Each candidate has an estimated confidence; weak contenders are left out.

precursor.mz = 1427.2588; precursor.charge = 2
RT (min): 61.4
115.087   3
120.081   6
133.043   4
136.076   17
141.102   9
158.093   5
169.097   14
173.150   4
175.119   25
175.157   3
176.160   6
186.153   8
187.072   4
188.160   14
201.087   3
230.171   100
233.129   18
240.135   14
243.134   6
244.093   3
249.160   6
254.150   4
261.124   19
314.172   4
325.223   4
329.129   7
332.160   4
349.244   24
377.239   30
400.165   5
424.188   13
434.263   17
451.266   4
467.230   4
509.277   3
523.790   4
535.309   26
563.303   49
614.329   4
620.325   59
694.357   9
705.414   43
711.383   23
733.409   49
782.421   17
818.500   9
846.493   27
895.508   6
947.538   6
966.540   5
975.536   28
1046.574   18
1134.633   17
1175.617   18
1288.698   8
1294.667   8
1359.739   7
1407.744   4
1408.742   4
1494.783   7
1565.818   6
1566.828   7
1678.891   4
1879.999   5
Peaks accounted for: 175.119: y1 +R, 451.266: y3 +YL, 614.329: y4 +Y, 711.383: y5 +P, 782.421: y6 +A, 895.508: y7 +I, 966.540: y8 +A, 1134.633: y10 +PA, 1294.667: y11 +C(+57.02), 1407.744: y12 +L, 1494.783: y13 +S, 1565.818: y14 +A, 1678.891: y15 +L, 377.239: b1 +(+229.16)-F, 434.263: b2 +G, 563.303: b3 +E, 620.325: b4 +G, 733.409: b5 +L, 846.493: b6 +L, 975.536: b7 +E, 1046.574: b8 +A, 1175.617: b9 +E, 1288.698: b10 +L, 1359.739: b11 +A, 158.093: y1-NH3, 694.357: y5-NH3, 349.244: a1, 535.309: a3, 705.414: a5, 818.500: a6, 947.538: a7, 141.102: int(PA-CO), 169.097: int(PA), 187.072: int(GE), 201.087: int(EA), 233.129: int(PY-CO), 240.135: int(PAA), 243.134: int(LE), 244.093: int(GEG), 261.124: int(PY), 314.172: int(LEA), 329.129: int(C(+57.02)PA), 332.160: int(APY), 400.165: int(C(+57.02)PAA), 424.188: int(PYY), 120.081: imm F, 133.043: imm C(cam), 136.076: imm Y, 230.171: whole tag, 1408.742: y12 isotope, 1566.828: y14 isotope
Shortlist:
1) (+229.16)-FGEGLLEAELASLC(+57.02)PAAIAPYYLR	99%
Formula: C129[13C]4H206N29[15N]O37S
Mass error: +1.6 ppm
Share of listed intensity explained: 92%
Source protein: Heat shock protein beta-6 (Hspb6, Q5EBG6)
Position in protein: 33-56
Protein's organism: Mus musculus
Neutral mass: 2852.503 Da
Residues whose order the peaks leave open: P15-A16, Y22-L23

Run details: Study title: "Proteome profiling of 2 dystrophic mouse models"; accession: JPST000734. Taxonomy: Mus musculus. Experimental condition: strain: C57BL/6 background; material: tibialis anterior muscle; health: mixed: healthy and Duchenne muscular dystrophy models; time: 16 weeks of age; multiplexed genotypes: wild type, mdx, mdx52 (3 mice each); fraction: IEF fraction 33. Digested with trypsin. MS2 spectra: HCD, acquired on Q Exactive.